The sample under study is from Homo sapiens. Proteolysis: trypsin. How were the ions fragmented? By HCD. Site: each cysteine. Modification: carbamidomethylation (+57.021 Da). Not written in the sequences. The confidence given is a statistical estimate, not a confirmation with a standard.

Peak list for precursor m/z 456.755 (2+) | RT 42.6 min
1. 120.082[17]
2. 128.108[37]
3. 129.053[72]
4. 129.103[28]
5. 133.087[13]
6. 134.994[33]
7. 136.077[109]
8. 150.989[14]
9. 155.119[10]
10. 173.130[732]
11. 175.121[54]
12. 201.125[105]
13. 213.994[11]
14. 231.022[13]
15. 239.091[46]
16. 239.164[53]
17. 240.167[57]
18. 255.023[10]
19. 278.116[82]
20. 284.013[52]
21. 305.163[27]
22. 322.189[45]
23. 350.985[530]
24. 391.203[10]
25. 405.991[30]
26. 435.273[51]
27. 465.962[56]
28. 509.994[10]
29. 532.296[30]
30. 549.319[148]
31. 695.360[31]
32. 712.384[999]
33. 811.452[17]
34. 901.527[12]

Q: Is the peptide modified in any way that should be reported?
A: No, there is none to report.

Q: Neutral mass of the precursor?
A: The calculation (m/z − 1.00728) × 2 returns 911.495 Da.

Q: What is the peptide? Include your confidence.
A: TVYNIFR (almost certain)

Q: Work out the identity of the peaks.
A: 175.12 -> y1; 322.19 -> y2; 435.27 -> y3; 549.32 -> y4; 712.38 -> y5; 811.45 -> y6; 201.13 -> b2; 305.16 -> y2-NH3; 532.30 -> y4-NH3; 695.36 -> y5-NH3; 173.13 -> a2; 278.12 -> internal YN; 391.20 -> internal YNI; 120.08 -> Imm-F; 136.08 -> Imm-Y